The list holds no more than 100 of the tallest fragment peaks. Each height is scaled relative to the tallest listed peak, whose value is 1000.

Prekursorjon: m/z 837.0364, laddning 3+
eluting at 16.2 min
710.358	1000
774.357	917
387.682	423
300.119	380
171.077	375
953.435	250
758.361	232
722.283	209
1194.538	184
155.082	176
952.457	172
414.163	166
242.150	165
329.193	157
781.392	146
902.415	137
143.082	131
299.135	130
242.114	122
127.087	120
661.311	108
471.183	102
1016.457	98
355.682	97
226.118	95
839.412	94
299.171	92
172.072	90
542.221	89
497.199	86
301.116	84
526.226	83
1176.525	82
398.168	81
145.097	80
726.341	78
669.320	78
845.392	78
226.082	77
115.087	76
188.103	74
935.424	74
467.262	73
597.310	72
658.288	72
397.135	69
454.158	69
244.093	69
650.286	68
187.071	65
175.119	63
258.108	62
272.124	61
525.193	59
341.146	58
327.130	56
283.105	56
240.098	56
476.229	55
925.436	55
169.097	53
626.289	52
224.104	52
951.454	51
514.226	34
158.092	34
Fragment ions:
y1 175.119
y3 329.193
y4 476.229
y6 661.311
y7 774.357
y7++ 387.682
y8 845.392
y9 902.415
y10 1016.457
y13++ 658.288
b3 244.093
b4 301.116
b5 414.163
b7 542.221
b11 953.435
b14 1194.538
y1-NH3 158.092
y6-CH4SO 597.310
y7-CH4SO 710.358
y7-CH4SO++ 355.682
y8-CH4SO 781.392
y10-CH4SO 952.457
y13-CH4SO++ 626.289
b3-H2O 226.082
b4-H2O 283.105
b11-H2O 935.424
b14-H2O 1176.525
a7 514.226
a11 925.436
int(AGP) 226.118
int(GSP[Oxidation]-H2O) 240.098
int(AGP[Oxidation]) 242.114
int(GSP[Oxidation]) 258.108
int(P[Oxidation]GQ) 299.135
int(P[Oxidation]GE) 300.119
int(GEPG) 341.146
int(P[Oxidation]AGPK) 467.262
int(P[Oxidation]GENG) 471.183
Candidates, best first:
- GDAGP[Oxidation]AGPKGEPGSP[Oxidation]GENGAP[Oxidation]GQM[Oxidation]GPR	0.55
- GDAGPAGP[Oxidation]KGEPGSP[Oxidation]GENGAP[Oxidation]GQM[Oxidation]GPR	0.15
- anything else	0.30
Neutral mass: 2508.087 Da

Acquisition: Origin (species): Homo sapiens. Sample conditions: material: Achilles tendon; extract: interfascicular matrix (laser capture). Protease: trypsin. Data acquired on Q Exactive.